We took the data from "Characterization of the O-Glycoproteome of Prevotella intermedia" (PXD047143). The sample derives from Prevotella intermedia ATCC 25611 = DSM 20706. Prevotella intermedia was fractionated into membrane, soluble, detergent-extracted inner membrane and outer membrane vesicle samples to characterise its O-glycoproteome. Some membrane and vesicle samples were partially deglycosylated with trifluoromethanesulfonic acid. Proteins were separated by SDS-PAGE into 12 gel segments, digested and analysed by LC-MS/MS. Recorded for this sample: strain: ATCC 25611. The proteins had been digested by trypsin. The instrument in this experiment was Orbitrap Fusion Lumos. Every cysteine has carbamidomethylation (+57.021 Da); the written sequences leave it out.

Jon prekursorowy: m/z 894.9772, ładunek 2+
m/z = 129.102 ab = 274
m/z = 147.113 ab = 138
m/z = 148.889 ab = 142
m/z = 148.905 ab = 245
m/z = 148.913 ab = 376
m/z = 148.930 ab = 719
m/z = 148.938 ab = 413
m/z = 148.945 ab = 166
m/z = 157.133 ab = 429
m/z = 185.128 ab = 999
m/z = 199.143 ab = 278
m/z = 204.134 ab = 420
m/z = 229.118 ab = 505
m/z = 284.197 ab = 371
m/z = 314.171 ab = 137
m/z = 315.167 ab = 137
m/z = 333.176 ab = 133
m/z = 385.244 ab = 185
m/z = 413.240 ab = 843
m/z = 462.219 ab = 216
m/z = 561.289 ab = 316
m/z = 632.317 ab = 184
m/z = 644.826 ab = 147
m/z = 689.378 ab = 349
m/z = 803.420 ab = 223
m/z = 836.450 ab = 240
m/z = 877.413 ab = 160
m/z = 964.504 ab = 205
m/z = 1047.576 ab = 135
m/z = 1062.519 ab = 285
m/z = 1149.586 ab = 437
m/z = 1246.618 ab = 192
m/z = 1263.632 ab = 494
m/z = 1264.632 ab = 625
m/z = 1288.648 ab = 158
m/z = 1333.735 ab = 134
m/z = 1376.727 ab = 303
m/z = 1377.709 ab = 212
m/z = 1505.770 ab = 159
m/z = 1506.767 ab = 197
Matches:
* AIVEINGQQFKVEEGK (confidence 0.99)
Chemical formula: C79H129N21O26; Theoretical neutral mass: 1787.9418 Da; Error: -1.1 ppm; Bond coverage: 13 of 15; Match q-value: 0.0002; Source protein: Large ribosomal subunit protein bL21 (rplU, A0A0T7ANU1); Residues: 17-32; Observed mass: 1787.940 Da; Termini: one end was not made by the enzyme; Order taken from the database: A1-I2, G7-Q8
Peak assignments:
* 129.102 = y1-H2O
* 147.113 = y1
* 157.133 = a2
* 185.128 = b2
* 204.134 = y2
* 229.118 = int. VE
* 284.197 = b3
* 315.167 = y3-H2O
* 333.176 = y3
* 385.244 = a4
* 413.240 = b4
* 462.219 = y4
* 561.289 = y5
* 632.317 = y11++
* 689.378 = y6
* 836.450 = y7
* 964.504 = y8
* 1149.586 = y10
* 1246.618 = y11-NH3
* 1263.632 = y11
* 1264.632 = y11 isotope
* 1376.727 = y12
* 1505.770 = y13
* 1506.767 = y13 isotope